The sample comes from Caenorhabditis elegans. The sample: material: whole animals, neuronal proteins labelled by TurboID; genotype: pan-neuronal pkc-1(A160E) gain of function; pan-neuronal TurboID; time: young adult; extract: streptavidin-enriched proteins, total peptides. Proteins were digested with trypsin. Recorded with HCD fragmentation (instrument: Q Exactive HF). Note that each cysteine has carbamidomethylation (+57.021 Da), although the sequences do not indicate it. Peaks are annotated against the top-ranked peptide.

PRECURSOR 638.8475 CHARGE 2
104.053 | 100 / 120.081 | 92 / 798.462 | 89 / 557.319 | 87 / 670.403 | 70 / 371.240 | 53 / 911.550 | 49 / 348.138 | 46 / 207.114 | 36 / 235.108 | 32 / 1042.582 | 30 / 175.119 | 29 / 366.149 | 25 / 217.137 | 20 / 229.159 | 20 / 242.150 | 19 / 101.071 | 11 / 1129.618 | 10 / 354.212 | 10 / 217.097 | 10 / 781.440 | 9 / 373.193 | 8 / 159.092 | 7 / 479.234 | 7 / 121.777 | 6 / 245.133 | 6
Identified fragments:
175.119,y1
371.240,y3
557.319,y4
670.403,y5
798.462,y6
911.550,y7
1042.582,y8
1129.618,y9
235.108,b2
366.149,b3
479.234,b4
354.212,y3-17
781.440,y6-17
217.097,b2-18
348.138,b3-18
207.114,a2
217.137,int. ML-28
242.150,int. LQ
245.133,int. ML
373.193,int. MLQ
101.071,Q immonium
104.053,M immonium
120.081,F immonium
159.092,W immonium
Possible identities:
1) FSMLQIWPVR (confidence 0.99)
Modified residues: none; Chemical formula: C61H93N15O13S; Mass error: +0.5 ppm; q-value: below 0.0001; From protein: V-type proton ATPase catalytic subunit A (vha-13, Q9XW92); Residues: 192-201; Order taken from the database: P8-V9